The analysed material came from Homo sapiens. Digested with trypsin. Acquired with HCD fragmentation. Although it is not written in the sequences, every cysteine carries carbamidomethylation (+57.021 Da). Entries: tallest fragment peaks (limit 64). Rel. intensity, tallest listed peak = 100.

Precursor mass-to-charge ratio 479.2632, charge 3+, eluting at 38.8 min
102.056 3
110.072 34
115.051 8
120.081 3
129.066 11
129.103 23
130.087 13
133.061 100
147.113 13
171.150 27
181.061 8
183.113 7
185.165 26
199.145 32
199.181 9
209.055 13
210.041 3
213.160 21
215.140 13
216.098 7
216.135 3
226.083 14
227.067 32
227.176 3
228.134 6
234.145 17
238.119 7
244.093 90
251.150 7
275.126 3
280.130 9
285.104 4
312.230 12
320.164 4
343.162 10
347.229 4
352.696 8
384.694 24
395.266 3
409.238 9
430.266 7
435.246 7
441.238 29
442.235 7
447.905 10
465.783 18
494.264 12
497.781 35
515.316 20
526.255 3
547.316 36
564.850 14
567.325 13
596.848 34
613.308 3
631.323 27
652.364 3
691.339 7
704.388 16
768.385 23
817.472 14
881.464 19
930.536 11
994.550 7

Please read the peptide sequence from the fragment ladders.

Converting the precursor at m/z 479.2632 (3+) to neutral mass gives 1434.768 Da.

y series read C-terminus first; origin at water plus a proton (19.018):
y1 147.113: +128.095 = K
y2 234.145: +87.032 = S
y3 347.229: +113.084 = L/I
y4 494.264: +147.035 = M(+15.99)
y5 631.323: +137.059 = H
y6 768.385: +137.062 = H
y7 881.464: +113.079 = L/I
y8 994.550: +113.086 = L/I
From the last y ion to the intact peptide (MH+): 441.23 = a stretch that the mass alone does not identify

Take a proton (1.007) as the start and read the b series from the N-terminus:
b2 244.093: +243.086 = a gap that fits D + Q, or E + N, or G + W (order open)
b3 343.162: +99.069 = V
b4 442.235: +99.073 = V

That gives <243.086>VVLLHHM(+15.99)LSK; these steps do not settle the rest. I and L are not distinguished.

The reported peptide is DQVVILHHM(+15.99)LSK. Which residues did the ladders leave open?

243.086 Da is DQ, whose residues add up to 243.086.
Whole peptide: calculated 1434.765 Da, measured 1434.768.

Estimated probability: 99%
Fragment assignments:
mz,ion
147.113,y1
234.145,y2
347.229,y3
494.264,y4
631.323,y5
768.385,y6
384.694,y6++
881.464,y7
441.238,y7++
994.550,y8
497.781,y8++
547.316,y9++
596.848,y10++
244.093,b2
343.162,b3
442.235,b4
129.103,y1-H2O
130.087,y1-NH3
216.135,y2-H2O
430.266,y4-CH4SO
567.325,y5-CH4SO
613.308,y5-H2O
704.388,y6-CH4SO
352.696,y6-CH4SO++
817.472,y7-CH4SO
409.238,y7-CH4SO++
465.783,y8-CH4SO++
515.316,y9-CH4SO++
564.850,y10-CH4SO++
652.364,y11-NH3++
226.083,b2-H2O
227.067,b2-NH3
216.098,a2
171.150,VV-CO internal
185.165,VI-CO internal
199.145,VV internal
199.181,IL-CO internal
213.160,VI internal
227.176,IL internal
228.134,QV internal
251.150,LH internal
275.126,HH internal
285.104,HM(+15.99) internal
312.230,VVI internal
110.072,Imm-H